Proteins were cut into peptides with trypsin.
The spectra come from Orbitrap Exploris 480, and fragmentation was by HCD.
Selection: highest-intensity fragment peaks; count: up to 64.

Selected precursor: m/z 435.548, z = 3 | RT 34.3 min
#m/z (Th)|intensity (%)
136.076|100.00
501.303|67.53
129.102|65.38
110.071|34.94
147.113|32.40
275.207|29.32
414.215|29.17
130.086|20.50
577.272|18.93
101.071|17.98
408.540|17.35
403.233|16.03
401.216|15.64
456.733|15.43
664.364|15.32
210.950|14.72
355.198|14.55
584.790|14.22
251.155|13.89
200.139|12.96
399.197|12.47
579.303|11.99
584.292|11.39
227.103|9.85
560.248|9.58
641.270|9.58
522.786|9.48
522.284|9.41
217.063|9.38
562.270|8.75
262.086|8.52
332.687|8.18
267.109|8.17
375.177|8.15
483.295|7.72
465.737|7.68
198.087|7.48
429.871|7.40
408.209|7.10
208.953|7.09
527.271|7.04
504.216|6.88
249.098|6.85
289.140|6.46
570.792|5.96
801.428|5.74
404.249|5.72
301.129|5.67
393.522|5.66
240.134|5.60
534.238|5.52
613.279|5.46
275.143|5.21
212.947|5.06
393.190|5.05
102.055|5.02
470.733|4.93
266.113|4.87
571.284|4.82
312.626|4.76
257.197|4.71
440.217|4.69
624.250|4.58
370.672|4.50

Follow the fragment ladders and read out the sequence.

With a charge of 3+, the precursor at m/z 435.548 amounts to 1303.622 Da as a neutral molecule.

y ladder from the C-terminus, baseline water + proton = 19.018:
y1 147.113: +128.095 = K
y2 275.207: +128.094 = K
y3 404.249: +129.042 = E
y4 501.303: +97.054 = P
y5 664.364: +163.061 = Y
y6 801.428: +137.064 = H
The whole peptide (MH+) lies 503.20 above the last y ion, matching residues left unassigned

The b series goes from the N-terminus, and its starting value is a proton (1.007):
b2 262.086: +261.079 = a gap consistent with C(+57.02) + T, or M(+15.99) + N
b4 504.216: +242.130 = a gap consistent with E + L/I, or K + N
b5 641.270: +137.054 = H

Sequence with mass gaps: <gap 261.079><gap 242.130>HYPEKK.

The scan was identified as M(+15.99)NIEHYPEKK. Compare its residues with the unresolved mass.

Gap 261.079 -> M(+15.99)N (261.078)
Gap 242.130 -> IE (242.127)
Calculated mass 1303.623 Da; observed 1303.622 Da.

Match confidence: very high, 99%
Fragment ions:
147.113 y1
275.207 y2
404.249 y3
501.303 y4
251.155 y4(2+)
664.364 y5
332.687 y5(2+)
801.428 y6
401.216 y6(2+)
465.737 y7(2+)
522.284 y8(2+)
579.303 y9(2+)
262.086 b2
504.216 b4
641.270 b5
129.102 y1-H2O
130.086 y1-NH3
257.197 y2-H2O
483.295 y4-H2O
456.733 y7-H2O(2+)
570.792 y9-NH3(2+)
198.087 b2-CH4SO
440.217 b4-CH4SO
577.272 b5-CH4SO
624.250 b5-NH3
312.626 b5-NH3(2+)
613.279 a5
414.215 prec-CH4SO(3+)
429.871 prec-NH3(3+)
227.103 internal PE
249.098 internal EH-H2O
267.109 internal EH
301.129 internal HY
355.198 internal PEK
102.055 E immonium
110.071 H immonium
136.076 Y immonium
522.786 y8(2+)+i